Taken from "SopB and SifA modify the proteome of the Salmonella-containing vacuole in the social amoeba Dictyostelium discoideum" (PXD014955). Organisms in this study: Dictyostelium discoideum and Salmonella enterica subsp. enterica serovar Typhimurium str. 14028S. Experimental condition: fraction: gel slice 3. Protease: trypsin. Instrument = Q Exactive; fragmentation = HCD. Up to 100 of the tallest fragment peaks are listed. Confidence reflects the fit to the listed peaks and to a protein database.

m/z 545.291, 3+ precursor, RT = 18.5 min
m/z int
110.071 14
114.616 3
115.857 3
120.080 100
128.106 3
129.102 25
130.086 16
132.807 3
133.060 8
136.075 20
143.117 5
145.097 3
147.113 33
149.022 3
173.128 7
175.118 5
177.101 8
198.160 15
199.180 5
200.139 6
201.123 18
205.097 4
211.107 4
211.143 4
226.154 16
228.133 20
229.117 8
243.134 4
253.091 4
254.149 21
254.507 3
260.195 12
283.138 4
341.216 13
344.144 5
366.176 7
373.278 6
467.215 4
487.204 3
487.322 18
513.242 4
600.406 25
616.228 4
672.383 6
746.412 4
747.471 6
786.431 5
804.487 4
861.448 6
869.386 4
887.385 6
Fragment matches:
imm. H: 110.07
imm. F: 120.08
y_1-H2O: 129.10
y_1-NH3: 130.09
y_1: 147.11
internal GF-CO: 177.10
internal IN-CO: 200.14
a_2: 201.12
internal GF: 205.10
b_2-H2O: 211.11
internal IN: 228.13
b_2: 229.12
internal DH: 253.09
y_2: 260.20
internal INL: 341.22
b_3: 366.18
y_3: 373.28
y_4: 487.32
b_4: 513.24
y_5: 600.41
y_6: 747.47
y_7: 804.49
b_8: 887.39
Candidates:
* LDHFTDTGFINLLK, 0.99
Modifications: none | Share of listed intensity explained: 67% | Cleavages seen: 10 of 13 | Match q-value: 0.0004 | Organism: Dictyostelium discoideum